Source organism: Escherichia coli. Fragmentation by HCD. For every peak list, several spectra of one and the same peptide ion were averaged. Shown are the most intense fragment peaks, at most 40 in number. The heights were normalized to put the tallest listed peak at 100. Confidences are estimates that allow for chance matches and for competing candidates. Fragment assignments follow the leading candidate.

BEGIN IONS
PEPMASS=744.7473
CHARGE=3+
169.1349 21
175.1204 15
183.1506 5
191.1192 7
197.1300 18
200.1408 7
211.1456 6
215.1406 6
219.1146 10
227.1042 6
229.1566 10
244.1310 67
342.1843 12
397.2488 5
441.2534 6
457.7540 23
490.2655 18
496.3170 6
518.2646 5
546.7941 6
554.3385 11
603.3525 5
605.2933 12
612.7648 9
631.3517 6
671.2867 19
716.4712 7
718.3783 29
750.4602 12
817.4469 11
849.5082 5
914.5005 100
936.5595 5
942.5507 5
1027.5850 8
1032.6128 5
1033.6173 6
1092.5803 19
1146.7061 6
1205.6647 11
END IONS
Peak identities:
internal-PV-CO: 169.1349
y1: 175.1204
internal-LP-CO: 183.1506
a2: 191.1192
internal-PV: 197.1300
internal-LP: 211.1456
b2: 219.1146
y8 2+: 457.7540
y4: 490.2655
b9 2+: 546.7941
y5: 605.2933
y6: 718.3783
y7: 817.4469
y8: 914.5005
y9: 1027.5850
b9: 1092.5803
b10: 1205.6647
Match: FALEKFINELLPVIDSLDR
Estimated probability: 99%
Chemical formula: C104H166N24O30; Theoretical neutral mass: 2231.2202 Da; Share of listed intensity explained: 58%; Source protein: Protein GrpE (grpE, P09372); Order not shown by the fragments: F1-A2, L3-E9, S16-D18